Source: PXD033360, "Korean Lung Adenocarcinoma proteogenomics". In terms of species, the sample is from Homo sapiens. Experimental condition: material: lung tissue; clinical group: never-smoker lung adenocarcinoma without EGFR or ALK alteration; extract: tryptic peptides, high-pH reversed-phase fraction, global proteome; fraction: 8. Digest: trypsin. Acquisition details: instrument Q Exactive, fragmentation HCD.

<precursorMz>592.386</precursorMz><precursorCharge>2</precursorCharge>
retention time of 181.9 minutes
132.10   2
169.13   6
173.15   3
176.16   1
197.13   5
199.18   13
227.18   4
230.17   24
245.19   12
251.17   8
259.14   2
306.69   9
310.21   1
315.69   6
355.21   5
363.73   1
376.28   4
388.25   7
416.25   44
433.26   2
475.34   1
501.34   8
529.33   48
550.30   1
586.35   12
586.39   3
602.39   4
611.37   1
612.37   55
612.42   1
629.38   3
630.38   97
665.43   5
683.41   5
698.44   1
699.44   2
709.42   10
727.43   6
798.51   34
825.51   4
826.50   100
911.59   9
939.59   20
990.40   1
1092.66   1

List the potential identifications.
[+229.1629]-WITPVLLL
P(correct): 99%

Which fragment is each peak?
- 132.10: y1
- 169.13: PV-28 internal
- 197.13: PV internal
- 227.18: y2-18
- 230.17: tag ion
- 245.19: y2
- 310.21: PVL internal
- 388.25: a1
- 416.25: b1
- 501.34: a2
- 529.33: b2
- 602.39: a3
- 612.37: b3-18
- 630.38: b3
- 709.42: b4-18
- 727.43: b4
- 798.51: a5
- 826.50: b5
- 911.59: a6
- 939.59: b6

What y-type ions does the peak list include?
y1 and y2.

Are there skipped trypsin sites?
No missed cleavages.

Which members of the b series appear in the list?
b1, b2, b3, b4, b5 and b6.